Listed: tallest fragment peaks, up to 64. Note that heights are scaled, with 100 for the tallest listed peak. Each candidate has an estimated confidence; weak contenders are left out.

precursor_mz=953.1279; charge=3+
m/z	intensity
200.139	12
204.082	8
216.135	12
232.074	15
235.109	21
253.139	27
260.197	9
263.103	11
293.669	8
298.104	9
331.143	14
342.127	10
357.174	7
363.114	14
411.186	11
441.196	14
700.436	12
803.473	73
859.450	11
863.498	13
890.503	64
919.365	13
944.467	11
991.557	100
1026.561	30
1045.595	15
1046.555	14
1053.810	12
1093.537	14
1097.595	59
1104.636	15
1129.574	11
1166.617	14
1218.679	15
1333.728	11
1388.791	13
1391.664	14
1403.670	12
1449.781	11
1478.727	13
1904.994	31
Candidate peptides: {"DFTDPDEVQQYMGLNLTSPFIIASR": "90%"}
Modifications: none
Elemental formula: C127H193N31O42S
Precursor error: -0.7 ppm
Explained intensity: 45%
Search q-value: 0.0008
Source protein: Sepiapterin reductase (NEMVEDRAFT_v1g161481, A7RQ68)
Protein positions: 116-140
Organism: Nematostella vectensis
Neutral mass: 2856.362 Da
Assigned peaks:
y9 991.557
y7 803.473
y8 890.503
a2 235.109
y11 1218.679
y10 1104.636
int PDEV 441.196
y13 1388.791
b8 919.365
b2 263.103
int PDE 342.127
int EVQ 357.174

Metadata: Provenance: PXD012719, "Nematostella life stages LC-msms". Biological source: Nematostella vectensis. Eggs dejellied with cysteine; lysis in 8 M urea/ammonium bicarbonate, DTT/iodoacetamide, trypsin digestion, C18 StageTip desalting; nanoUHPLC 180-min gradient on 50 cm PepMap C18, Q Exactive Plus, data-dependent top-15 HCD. The protease used was trypsin. Charge deconvolution was applied to those fragments whose charge was readable.